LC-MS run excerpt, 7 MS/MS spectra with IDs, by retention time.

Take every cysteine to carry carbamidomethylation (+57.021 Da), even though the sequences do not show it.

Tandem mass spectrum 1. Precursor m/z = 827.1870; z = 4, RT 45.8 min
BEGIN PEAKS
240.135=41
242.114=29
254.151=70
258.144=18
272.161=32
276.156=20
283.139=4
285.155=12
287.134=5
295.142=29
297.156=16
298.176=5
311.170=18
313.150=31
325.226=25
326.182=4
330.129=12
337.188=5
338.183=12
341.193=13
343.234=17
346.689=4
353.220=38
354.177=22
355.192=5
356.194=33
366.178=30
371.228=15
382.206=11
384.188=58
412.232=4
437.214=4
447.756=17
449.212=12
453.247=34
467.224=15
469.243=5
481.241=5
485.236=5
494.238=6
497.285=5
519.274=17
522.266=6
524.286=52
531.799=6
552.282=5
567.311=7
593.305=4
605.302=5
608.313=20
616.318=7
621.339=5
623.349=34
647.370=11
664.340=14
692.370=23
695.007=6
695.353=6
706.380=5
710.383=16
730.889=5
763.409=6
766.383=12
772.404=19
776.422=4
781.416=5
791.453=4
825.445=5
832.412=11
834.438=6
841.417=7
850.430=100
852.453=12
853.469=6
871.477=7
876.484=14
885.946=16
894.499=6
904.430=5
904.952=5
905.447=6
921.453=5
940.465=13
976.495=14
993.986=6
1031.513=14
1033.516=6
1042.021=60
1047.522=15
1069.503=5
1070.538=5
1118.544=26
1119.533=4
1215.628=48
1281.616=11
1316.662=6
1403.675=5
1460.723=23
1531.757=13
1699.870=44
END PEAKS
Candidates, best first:
* LASVPAGGAVAVSAAPGSAAPAAGSTPAAAEEKKDEK picked at isotope +1 [99%]
Ion assignments:
240.135  AAP internal
242.114  PGS internal
254.151  b3-H2O
258.144  y2-H2O
272.161  b3
276.156  y2
283.139  PAGG internal
285.155  GGAV internal
287.134  GSAA internal
297.156  AAPG internal
311.170  AAPA internal
313.150  APGS internal
330.129  AEE internal
343.234  a4
353.220  b4-H2O
354.177  PAGGA internal
371.228  b4
384.188  PGSAA internal
453.247  PAGGAV internal
481.241  PGSAAP internal
485.236  PAAGST internal
519.274  y4
608.313  y11²⁺
647.370  y5
695.007  y22³⁺
706.380  b9-H2O
766.383  y15²⁺
776.422  y6
841.417  y17-H2O²⁺
850.430  y17²⁺
876.484  b11-H2O
885.946  y18²⁺
894.499  b11
905.447  y7
921.453  y19²⁺
976.495  y8
1033.516  y22-NH3²⁺
1042.021  y22²⁺
1047.522  y9
1215.628  y11
1316.662  y12
1403.675  y13
1460.723  y14
1531.757  y15
1699.870  y17

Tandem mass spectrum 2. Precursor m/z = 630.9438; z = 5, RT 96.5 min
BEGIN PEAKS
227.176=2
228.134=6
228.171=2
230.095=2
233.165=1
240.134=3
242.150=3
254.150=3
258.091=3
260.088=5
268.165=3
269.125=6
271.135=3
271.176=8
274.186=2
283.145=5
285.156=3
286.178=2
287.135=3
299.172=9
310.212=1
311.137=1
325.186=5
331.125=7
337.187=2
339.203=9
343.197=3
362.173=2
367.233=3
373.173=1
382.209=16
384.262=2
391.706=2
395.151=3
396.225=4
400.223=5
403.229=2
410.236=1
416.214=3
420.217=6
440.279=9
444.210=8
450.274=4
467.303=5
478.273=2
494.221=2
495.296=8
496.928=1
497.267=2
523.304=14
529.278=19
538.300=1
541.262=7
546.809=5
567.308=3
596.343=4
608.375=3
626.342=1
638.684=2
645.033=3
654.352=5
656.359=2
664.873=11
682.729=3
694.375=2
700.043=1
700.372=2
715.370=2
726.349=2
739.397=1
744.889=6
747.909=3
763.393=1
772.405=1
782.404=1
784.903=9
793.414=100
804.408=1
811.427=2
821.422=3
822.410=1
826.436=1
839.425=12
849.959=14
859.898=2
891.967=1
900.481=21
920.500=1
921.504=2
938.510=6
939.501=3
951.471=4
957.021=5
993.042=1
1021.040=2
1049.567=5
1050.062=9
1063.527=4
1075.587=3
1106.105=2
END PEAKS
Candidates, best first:
* ISGDAPLQGVLGGALTIPCHVHYLRPPPGR picked at isotope +2 [99%]
Ion assignments:
228.134  LGG internal
230.095  PC-CO internal
240.134  b3-H2O
242.150  LQ internal
258.091  PC internal
260.088  SGD internal
268.165  ALT-H2O internal
285.156  QGV internal
286.178  ALT internal
299.172  LQG internal
331.125  SGDA internal
339.203  PLQ internal
343.197  GALT internal
373.173  b4
395.151  PCH internal
396.225  PLQG internal
416.214  a5
444.210  b5
478.273  y8²⁺
494.221  PCHV internal
495.296  PLQGV internal
496.928  y12³⁺
497.267  y12³⁺ isotope
523.304  y5
529.278  y13³⁺
538.300  y9-NH3²⁺
541.262  b6
546.809  y9²⁺
596.343  y10²⁺
608.375  PLQGVL internal
654.352  b7
656.359  y11-NH3²⁺
664.873  y11²⁺
700.043  y19³⁺
700.372  y19³⁺ isotope
744.889  y12²⁺
782.404  b8
784.903  y13-NH3²⁺
793.414  y13²⁺
821.422  b9-H2O
822.410  b9-NH3
839.425  b9
849.959  y14²⁺
891.967  y15-NH3²⁺
900.481  y15²⁺
957.021  y16²⁺
1021.040  y18²⁺
1049.567  y19²⁺
1050.062  y19²⁺ isotope
1075.587  y9-NH3
1106.105  y20²⁺

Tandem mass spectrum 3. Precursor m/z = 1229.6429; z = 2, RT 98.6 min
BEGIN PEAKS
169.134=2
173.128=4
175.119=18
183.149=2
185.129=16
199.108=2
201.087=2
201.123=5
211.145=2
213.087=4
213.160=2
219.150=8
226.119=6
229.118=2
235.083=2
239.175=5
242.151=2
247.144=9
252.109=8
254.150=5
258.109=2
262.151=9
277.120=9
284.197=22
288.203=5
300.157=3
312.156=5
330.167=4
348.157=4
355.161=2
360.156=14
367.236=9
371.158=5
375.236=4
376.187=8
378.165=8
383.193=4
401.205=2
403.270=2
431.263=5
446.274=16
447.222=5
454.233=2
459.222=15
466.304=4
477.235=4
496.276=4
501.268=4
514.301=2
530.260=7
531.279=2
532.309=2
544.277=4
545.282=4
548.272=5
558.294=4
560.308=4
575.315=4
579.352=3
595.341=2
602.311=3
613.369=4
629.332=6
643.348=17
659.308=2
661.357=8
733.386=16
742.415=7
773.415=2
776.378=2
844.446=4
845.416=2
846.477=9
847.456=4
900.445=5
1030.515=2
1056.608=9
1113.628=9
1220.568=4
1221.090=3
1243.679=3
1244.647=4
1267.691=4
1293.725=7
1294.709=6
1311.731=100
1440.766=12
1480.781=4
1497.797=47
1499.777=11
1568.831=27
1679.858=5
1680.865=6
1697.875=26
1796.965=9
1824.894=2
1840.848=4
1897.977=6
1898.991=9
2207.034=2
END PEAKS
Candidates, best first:
* AIVFETVEAGEPTGPILGTEALSR picked at isotope +1 [99%]
Ion assignments:
173.128  TV-CO internal
175.119  y1
183.149  PI-CO internal
185.129  b2
199.108  PT internal
201.087  EA internal
201.123  TV internal
211.145  PI internal
213.160  IV internal
219.150  VF-CO internal
229.118  VE internal
247.144  VF internal
258.109  EAG internal
262.151  y2
277.120  FE internal
284.197  b3
300.157  VEA internal
312.156  ETV-H2O internal
330.167  ETV internal
355.161  AGEP internal
360.156  FET-H2O internal
375.236  y3
376.187  VFE internal
378.165  FET internal
401.205  TVEA internal
403.270  a4
431.263  b4
446.274  y4
477.235  VFET internal
558.294  y5-NH3
560.308  b5
575.315  y5
579.352  PTGPIL internal
643.348  b6-H2O
661.357  b6
733.386  y7
742.415  b7-H2O
846.477  y8
1056.608  y10
1113.628  y11
1293.725  y13-H2O
1294.709  y13-NH3
1311.731  y13
1440.766  y14
1480.781  y15-NH3
1497.797  y15
1568.831  y16
1679.858  y17-H2O
1680.865  y17-H2O isotope
1697.875  y17
1897.977  y19
1898.991  y19 isotope

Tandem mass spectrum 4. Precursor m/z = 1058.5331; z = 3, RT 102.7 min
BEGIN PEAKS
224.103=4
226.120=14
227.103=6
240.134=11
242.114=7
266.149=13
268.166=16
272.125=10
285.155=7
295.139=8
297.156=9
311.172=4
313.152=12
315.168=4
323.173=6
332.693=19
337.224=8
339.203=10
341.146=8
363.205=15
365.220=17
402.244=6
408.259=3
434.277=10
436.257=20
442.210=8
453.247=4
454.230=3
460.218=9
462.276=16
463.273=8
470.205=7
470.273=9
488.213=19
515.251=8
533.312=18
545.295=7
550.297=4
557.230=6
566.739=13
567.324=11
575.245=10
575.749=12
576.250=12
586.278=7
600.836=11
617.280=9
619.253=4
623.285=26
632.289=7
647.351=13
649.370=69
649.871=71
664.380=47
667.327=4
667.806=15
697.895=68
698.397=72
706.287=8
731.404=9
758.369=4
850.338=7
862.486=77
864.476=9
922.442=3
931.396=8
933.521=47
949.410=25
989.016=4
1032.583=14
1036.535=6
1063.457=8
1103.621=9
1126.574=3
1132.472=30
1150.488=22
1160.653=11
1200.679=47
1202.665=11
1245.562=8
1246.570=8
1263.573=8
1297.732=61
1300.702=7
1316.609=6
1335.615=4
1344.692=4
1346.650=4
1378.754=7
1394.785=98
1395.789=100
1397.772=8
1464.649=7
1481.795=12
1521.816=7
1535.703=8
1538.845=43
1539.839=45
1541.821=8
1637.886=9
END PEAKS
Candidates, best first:
* SPGAFDMSGVGGSLAEAVGSPPPAVAPTPPPPTR picked at isotope +2 [99%]
Ion assignments:
224.103  b3-H2O
226.120  PGA internal
242.114  b3
266.149  PPA internal
268.166  PAV internal
272.125  AEA internal
285.155  a4
295.139  b4-H2O
313.152  b4
315.168  GGSL internal
332.693  y6²⁺
339.203  PAVA internal
363.205  PPPA internal
365.220  PPAV internal
436.257  PPAVA internal
442.210  b5-H2O
453.247  y4-NH3
460.218  b5
470.273  y4
488.213  PGAFD internal
533.312  PPPAVA internal
550.297  y5-NH3
557.230  b6-H2O
567.324  y5
575.245  b6
576.250  b6 isotope
600.836  y12²⁺
619.253  PGAFDM internal
647.351  y6-NH3
649.370  y13²⁺
649.871  y13²⁺ isotope
664.380  y6
697.895  y14²⁺
698.397  y14²⁺ isotope
706.287  b7
850.338  b9
862.486  y8
931.396  b10-H2O
933.521  y9
949.410  b10
1032.583  y10
1063.457  b12
1103.621  y11
1132.472  b13-H2O
1150.488  b13
1200.679  y12
1245.562  b14-H2O
1246.570  b14-H2O isotope
1263.573  b14
1297.732  y13
1316.609  b15-H2O
1394.785  y14
1395.789  y14 isotope
1481.795  y15
1521.816  y16-NH3
1538.845  y16
1539.839  y16 isotope
1637.886  y17

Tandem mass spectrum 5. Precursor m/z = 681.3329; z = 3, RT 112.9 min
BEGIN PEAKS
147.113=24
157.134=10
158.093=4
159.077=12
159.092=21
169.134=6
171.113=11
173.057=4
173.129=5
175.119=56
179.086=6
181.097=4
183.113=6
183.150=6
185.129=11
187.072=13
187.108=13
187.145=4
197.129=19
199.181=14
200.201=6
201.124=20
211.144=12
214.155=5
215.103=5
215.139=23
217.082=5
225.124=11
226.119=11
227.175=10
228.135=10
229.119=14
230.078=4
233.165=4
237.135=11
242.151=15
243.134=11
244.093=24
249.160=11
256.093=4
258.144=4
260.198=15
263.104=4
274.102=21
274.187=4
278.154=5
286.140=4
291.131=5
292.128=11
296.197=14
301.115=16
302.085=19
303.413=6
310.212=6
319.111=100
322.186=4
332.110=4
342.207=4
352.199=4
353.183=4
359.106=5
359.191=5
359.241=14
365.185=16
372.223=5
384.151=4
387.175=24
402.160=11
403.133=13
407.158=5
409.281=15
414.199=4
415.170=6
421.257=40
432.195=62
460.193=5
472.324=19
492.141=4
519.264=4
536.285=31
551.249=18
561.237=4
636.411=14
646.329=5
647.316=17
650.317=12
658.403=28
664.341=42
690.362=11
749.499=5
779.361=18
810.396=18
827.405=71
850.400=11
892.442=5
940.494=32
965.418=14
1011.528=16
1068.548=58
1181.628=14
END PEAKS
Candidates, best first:
* ELGEGSTFGSALIEVGESMK picked at isotope +1 [90%]
Ion assignments:
147.113  y1
215.139  a2
225.124  b2-H2O
243.134  b2
278.154  y2
365.185  y3
551.249  y5
650.317  y6
779.361  y7
892.442  y8
965.418  b10

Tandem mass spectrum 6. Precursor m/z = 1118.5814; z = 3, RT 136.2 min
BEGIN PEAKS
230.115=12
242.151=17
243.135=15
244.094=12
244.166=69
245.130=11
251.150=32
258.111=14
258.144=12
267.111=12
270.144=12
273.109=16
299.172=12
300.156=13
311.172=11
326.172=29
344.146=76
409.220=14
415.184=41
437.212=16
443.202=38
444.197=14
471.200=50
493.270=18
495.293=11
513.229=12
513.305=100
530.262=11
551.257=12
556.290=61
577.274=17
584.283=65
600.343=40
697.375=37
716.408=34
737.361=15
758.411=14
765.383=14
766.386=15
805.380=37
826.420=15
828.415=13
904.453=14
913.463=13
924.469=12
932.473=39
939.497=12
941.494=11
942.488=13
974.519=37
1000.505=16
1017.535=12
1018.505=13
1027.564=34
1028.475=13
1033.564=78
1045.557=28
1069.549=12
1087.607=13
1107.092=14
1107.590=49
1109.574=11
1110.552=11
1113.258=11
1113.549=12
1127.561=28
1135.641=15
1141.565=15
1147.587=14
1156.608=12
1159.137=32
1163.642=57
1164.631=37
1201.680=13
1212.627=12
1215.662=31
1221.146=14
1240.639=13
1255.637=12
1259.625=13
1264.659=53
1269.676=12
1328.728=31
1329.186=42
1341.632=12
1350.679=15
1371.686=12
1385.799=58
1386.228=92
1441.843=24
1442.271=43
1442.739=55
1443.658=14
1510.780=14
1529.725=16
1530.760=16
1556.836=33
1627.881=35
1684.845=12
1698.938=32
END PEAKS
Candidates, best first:
* FGEHLLESDLFPTSTSLSPFYLRPPSFLR [90%]
Ion assignments:
437.212  GEHL internal
443.202  a4
471.200  b4
556.290  a5
584.283  b5
697.375  b6
716.408  y6
826.420  b7
1028.475  b9
1033.564  y18²⁺
1107.092  y19²⁺
1141.565  b10
1163.642  y20²⁺
1212.627  y21-NH3²⁺
1221.146  y21²⁺
1255.637  y22-H2O²⁺
1264.659  y22²⁺
1329.186  y23²⁺
1442.271  y25²⁺
1510.780  y26²⁺

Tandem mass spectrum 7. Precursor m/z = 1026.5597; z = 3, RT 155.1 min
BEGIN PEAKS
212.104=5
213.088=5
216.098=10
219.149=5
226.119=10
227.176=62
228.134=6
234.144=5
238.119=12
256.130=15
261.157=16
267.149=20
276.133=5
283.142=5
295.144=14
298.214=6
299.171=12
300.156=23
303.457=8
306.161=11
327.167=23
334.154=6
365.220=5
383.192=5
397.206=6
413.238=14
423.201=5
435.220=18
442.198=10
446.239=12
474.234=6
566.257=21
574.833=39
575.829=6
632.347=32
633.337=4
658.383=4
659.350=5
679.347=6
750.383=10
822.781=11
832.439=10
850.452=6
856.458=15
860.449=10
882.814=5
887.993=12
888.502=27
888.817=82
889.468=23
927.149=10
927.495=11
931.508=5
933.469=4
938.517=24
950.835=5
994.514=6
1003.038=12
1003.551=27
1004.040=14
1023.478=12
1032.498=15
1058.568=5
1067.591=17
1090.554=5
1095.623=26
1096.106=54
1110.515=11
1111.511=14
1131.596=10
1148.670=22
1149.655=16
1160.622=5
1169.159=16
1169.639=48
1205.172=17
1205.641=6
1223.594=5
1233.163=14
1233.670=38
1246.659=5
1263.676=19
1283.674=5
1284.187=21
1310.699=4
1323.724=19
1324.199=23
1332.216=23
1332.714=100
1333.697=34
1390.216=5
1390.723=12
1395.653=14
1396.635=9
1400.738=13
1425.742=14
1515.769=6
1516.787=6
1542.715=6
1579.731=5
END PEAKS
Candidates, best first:
* LLADPTGAFGKETGLLLDDSLVSLFGNRR picked at isotope +2 [90%]
Ion assignments:
227.176  b2
238.119  PTG-H2O internal
256.130  PTG internal
276.133  GAF internal
298.214  b3
300.156  LAD internal
327.167  PTGA internal
397.206  LADP internal
413.238  b4
474.234  PTGAF internal
574.833  y10²⁺
632.347  y11²⁺
832.439  y7-NH3
887.993  y16²⁺
888.502  y16²⁺ isotope
931.508  y8-NH3
938.517  y17²⁺
994.514  y18-NH3²⁺
1003.038  y18²⁺
1058.568  y19-NH3²⁺
1148.670  y10
1160.622  y21-NH3²⁺
1205.641  b24-NH3²⁺
1233.163  y23²⁺
1233.670  y23²⁺ isotope
1246.659  y11-NH3
1263.676  y11
1283.674  y24²⁺
1284.187  y24²⁺ isotope
1332.216  y25²⁺
1332.714  y25²⁺ isotope

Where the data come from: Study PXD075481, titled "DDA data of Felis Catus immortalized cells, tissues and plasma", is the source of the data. Organism: Felis catus. Sample details: material: brain tissue; health: healthy. enzyme=trypsin. How were the spectra acquired? On Q Exactive HF, using HCD.